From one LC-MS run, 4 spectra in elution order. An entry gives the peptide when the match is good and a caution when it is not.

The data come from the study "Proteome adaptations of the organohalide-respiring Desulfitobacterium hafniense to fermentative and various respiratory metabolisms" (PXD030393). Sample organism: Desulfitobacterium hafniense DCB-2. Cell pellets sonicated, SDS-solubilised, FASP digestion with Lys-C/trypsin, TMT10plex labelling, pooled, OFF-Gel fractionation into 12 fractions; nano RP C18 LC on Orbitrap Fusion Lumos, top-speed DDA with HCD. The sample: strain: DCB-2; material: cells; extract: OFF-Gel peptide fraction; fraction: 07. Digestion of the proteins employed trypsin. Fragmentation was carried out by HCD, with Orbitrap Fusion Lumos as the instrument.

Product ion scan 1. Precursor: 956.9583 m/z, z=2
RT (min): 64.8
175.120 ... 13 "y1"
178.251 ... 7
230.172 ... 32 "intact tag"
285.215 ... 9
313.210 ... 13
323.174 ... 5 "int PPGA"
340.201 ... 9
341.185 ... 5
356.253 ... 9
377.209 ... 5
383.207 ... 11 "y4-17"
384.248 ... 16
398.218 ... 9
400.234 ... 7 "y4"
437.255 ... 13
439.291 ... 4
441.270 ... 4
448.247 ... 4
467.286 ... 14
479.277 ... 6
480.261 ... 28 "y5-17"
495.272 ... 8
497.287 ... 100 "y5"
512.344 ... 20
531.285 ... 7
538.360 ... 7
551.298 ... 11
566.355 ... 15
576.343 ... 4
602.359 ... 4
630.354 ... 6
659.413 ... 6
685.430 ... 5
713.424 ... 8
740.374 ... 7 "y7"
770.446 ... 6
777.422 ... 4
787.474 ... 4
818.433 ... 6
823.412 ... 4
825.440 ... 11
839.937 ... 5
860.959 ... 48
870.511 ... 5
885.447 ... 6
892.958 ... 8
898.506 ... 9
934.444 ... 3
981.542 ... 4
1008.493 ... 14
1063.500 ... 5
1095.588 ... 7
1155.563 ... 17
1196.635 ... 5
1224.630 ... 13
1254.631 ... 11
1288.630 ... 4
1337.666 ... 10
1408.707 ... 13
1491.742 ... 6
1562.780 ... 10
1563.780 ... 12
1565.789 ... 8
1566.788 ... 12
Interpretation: (tmt)-M(diox)AM(ox)VFGQMNEPPGAR
Chance of being right: 25%
Alternative assignments: (tmt)-M(diox)AMVFGQM(ox)NEPPGAR [10%]

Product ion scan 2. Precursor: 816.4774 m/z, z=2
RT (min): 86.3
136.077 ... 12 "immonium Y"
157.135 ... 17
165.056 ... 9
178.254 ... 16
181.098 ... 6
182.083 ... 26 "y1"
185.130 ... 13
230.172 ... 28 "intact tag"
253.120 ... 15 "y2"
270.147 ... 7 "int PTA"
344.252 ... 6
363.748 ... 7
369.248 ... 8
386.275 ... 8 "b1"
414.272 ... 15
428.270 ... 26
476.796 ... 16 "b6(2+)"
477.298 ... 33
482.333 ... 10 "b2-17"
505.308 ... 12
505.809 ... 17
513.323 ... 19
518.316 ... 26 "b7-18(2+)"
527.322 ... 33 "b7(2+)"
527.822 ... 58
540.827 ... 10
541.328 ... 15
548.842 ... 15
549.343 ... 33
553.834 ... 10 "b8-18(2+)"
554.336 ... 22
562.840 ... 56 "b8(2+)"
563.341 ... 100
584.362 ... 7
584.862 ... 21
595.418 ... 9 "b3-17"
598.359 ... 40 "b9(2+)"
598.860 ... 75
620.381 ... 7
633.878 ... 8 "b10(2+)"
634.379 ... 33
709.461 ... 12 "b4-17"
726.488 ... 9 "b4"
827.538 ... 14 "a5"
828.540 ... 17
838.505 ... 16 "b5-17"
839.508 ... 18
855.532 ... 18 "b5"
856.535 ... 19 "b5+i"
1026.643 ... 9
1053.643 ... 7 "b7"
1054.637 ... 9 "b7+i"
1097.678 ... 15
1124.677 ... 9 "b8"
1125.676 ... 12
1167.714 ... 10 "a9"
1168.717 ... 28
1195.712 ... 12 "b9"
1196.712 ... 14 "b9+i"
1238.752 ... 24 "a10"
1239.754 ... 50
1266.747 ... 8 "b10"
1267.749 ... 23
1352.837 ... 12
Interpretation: (tmt)-RIINEPTAAALAY
Chance of being right: 99%
Alternative assignments: -
Calculated mass: 1630.9245 Da
Error: +9.6 ppm
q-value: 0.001
Protein match: Chaperone protein DnaK (dnaK, B8FUN4)
Stretches of unproven order: I2-N4

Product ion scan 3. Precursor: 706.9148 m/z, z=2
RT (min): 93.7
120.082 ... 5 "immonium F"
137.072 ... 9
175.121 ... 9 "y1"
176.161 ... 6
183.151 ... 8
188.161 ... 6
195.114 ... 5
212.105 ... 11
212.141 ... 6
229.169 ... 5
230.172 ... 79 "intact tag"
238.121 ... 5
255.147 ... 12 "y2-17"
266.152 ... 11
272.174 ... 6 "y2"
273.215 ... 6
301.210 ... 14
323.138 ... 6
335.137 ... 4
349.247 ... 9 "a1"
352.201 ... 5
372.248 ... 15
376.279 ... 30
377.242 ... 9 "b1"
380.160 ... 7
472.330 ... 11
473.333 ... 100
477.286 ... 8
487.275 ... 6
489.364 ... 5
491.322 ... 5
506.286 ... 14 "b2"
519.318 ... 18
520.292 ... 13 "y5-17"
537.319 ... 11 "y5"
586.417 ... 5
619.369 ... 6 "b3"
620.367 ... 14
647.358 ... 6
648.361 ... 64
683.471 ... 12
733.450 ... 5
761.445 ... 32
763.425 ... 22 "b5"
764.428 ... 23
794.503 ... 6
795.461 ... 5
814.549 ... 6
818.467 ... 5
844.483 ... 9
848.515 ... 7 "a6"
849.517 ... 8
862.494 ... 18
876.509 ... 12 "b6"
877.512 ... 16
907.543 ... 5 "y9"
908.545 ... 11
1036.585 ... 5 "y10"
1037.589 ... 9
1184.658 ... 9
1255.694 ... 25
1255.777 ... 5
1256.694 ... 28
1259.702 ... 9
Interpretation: (tmt)-FQ(deam)LSGIPPAPR
Chance of being right: 99%
Alternative assignments: -
Calculated mass: 1411.8026 Da
Error: +8.8 ppm
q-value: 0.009
Protein match: Chaperone protein DnaK (dnaK, B8FUN4)
Stretches of unproven order: S4-G5, P7-A9

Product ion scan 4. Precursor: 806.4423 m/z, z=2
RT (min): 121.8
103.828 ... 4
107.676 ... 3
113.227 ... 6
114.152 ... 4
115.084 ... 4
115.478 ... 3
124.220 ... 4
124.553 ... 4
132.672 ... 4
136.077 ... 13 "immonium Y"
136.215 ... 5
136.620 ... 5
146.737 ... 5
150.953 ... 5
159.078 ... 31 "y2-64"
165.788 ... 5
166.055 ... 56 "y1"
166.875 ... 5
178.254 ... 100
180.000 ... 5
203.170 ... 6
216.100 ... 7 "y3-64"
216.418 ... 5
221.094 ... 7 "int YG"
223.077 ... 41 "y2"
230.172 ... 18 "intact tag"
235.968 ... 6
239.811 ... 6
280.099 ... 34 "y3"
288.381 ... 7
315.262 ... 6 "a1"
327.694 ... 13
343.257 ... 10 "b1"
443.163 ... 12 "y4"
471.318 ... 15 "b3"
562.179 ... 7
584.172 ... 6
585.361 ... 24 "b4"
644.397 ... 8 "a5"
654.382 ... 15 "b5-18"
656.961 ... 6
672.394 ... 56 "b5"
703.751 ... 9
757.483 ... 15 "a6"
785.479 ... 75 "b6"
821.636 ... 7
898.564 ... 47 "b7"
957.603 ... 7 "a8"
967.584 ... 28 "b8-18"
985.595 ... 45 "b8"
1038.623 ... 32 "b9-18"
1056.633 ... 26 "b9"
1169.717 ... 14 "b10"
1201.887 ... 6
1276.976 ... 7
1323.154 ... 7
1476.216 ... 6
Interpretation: (tmt)-LGANSLLSAIYGGM(ox)
Chance of being right: 99%
Alternative assignments: -
Calculated mass: 1610.8541 Da
Error: +9.9 ppm
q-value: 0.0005
Protein match: succinate dehydrogenase (Dhaf_0744, B8FW22)
Stretches of unproven order: G2-A3